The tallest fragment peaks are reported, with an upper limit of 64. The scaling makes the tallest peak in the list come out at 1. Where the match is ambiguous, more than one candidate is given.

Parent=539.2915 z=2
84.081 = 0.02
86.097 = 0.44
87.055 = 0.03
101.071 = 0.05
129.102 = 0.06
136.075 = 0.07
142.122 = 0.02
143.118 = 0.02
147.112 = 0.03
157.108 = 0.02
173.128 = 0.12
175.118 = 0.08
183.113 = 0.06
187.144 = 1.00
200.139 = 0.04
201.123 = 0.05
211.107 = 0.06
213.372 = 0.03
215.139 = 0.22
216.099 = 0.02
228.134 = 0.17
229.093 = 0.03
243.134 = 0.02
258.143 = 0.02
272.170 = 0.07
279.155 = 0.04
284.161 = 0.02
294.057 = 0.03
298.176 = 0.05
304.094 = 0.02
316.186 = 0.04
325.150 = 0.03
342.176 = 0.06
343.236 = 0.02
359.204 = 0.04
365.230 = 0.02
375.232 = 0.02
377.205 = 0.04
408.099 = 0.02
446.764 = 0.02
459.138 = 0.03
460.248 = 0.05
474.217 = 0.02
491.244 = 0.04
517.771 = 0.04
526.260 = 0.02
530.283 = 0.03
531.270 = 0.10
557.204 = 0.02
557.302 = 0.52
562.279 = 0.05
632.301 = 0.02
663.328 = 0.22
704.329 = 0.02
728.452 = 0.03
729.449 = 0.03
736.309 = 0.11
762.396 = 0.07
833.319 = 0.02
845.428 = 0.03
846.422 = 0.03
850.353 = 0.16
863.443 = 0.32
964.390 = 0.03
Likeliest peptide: TITVTANTEK
Probability: 99%
Formula: C45H80N12O18
Monoisotopic mass: 1076.5714 Da
Precursor error: -2.7 ppm
Intensity explained: 57%
Backbone bonds with an ion: 7 of 9
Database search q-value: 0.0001
Precursor neutral mass: 1076.568 Da
Stretches of unproven order: T1-I2, T8-E9
Labelled peaks:
- 84.081: imm. K-NH3
- 86.097: imm. L/I
- 87.055: imm. N
- 129.102: y1-H2O
- 147.112: y1
- 173.128: int TV-CO
- 183.113: int TV-H2O
- 187.144: a2
- 201.123: int TV
- 215.139: b2
- 216.099: int NT
- 258.143: y2-H2O
- 298.176: b3-H2O
- 316.186: b3
- 377.205: y3
- 474.217: y4-NH3
- 491.244: y4
- 530.283: p-H2O²⁺
- 562.279: y5
- 663.328: y6
- 762.396: y7
- 845.428: y8-H2O
- 846.422: y8-NH3
- 863.443: y8

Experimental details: Sample from Maribacter sp. MAR_2009_72. Sample details: strain: MAR_2009_72 (DSM 29384); material: cells; medium: HaHa_100V with 0.3 g/L casamino acids; treatment: galactose; dose: 2 g/L; time: harvest at OD600 0.25. Protease: trypsin. Data were collected with HCD fragmentation on Q Exactive HF.